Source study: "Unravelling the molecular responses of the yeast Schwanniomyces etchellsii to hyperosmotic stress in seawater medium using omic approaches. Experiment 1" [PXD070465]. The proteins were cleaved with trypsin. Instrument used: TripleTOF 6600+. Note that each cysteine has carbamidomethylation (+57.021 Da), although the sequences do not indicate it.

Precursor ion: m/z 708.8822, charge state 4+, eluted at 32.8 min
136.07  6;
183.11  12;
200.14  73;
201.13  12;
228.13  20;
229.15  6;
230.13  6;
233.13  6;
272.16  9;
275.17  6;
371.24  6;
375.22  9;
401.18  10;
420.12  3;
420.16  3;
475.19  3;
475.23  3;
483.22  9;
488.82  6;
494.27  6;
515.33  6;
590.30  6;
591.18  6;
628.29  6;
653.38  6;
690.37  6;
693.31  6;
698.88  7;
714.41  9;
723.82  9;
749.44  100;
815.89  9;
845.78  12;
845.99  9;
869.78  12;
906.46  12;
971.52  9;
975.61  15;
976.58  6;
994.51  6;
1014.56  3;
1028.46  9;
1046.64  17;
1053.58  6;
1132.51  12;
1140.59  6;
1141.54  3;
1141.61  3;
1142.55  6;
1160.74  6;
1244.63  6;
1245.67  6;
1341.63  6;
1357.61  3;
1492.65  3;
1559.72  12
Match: NIASNQVTEWKDTDALALIPHNLLR
How sure: high, 90%
Lower-ranked matches: n/a
PTMs: none | Monoisotopic mass: 2831.4930 Da | Mass error: +2.4 ppm | Bond coverage: 6 of 24 | Measured neutral mass: 2831.500 Da
Fragment matches: [(749.44, "y(6)"), (200.14, "a(2)"), (228.13, "b(2)"), (1046.64, "y(9)"), (975.61, "y(8)"), (401.18, "internal ASNQ"), (375.22, "y(6)(2+)"), (483.22, "b(5)-NH3"), (515.33, "y(4)"), (1053.58, "y(18)(2+)")]